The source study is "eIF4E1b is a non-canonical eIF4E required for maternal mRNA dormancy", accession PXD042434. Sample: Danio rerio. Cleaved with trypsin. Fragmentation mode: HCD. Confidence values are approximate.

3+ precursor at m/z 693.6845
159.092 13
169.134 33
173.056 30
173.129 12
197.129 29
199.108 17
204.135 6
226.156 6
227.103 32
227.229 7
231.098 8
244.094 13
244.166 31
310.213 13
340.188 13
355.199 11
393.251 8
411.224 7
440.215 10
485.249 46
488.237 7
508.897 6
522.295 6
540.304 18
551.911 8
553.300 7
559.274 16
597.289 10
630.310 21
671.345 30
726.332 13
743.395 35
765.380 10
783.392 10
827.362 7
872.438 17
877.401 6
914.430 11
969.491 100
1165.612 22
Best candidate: DGAPVITEMPVPELAADEPK (confident, 99%)
Elemental formula: C91H147N21O32S; Explained intensity: 87%; Backbone bonds with an ion: 13 of 19; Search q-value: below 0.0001; From protein: Eukaryotic translation initiation factor 4 gamma 1a isoform X1 (eif4g1a, A0A8M3B020); Protein's organism: Danio rerio; Order taken from the database: D1-G2, P4-V5, T7-E8, P10-V11, D17-E18, P19-K20
Interpreted peaks:
int. PV-CO	169.134
b2	173.056
int. PV	197.129
int. PE-CO	199.108
y2-H2O	226.156
int. PE	227.103
int. TE	231.098
b3	244.094
y2	244.166
int. PVI	310.213
int. PEL	340.188
y3-H2O	355.199
int. PELA	411.224
b5	440.215
y9++	485.249
y4	488.237
int. PVITE	540.304
b6	553.300
y5	559.274
int. PELAAD	597.289
y6	630.310
int. PVITEM	671.345
y7	743.395
b8-H2O	765.380
b8	783.392
y8	872.438
b9	914.430
y9	969.491
y11	1165.612